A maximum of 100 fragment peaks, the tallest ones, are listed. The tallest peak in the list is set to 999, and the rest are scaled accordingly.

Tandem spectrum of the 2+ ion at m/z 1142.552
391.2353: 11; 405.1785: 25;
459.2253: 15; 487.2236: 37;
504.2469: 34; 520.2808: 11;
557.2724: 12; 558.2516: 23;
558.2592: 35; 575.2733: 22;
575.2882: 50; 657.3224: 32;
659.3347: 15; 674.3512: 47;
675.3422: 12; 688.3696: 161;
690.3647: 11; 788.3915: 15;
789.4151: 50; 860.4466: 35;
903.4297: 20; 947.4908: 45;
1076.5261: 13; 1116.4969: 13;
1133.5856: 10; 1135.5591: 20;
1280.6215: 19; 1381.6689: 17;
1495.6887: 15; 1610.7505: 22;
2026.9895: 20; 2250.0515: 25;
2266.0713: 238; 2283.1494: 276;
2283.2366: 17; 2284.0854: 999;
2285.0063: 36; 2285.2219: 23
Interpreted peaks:
y3 391.2353
y4 520.2808
y6 688.3696
y7 789.4151
y8 860.4466
y9 947.4908
y10 1076.5261
y12 1280.6215
y13 1381.6689
y15 1610.7505
y19 2026.9895
b3 405.1785
b4 504.2469
b5 575.2882
b6 674.3512
b7 788.3915
b8 903.4297
b14 1495.6887
b4-NH3 487.2236
b5-H2O 557.2724
b5-NH3 558.2592
b6-NH3 657.3224
prec 2284.0854
Top hit: QEFVAVNDTFGESATPAELMK
Assignment confidence: high
Modifications: none
Explained intensity: 70%
Cleavages seen: 15 of 20
Order taken from the database: Q1-E2, F10-G11, P16-A17, L19-K21

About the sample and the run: Biological source: Chryseobacterium nematophagum. Experimental condition: material: culture supernatant (secreted proteins); genotype: wild type; time: overnight culture; extract: TCA precipitation. Digestion enzyme: trypsin. Measured on timsTOF HT.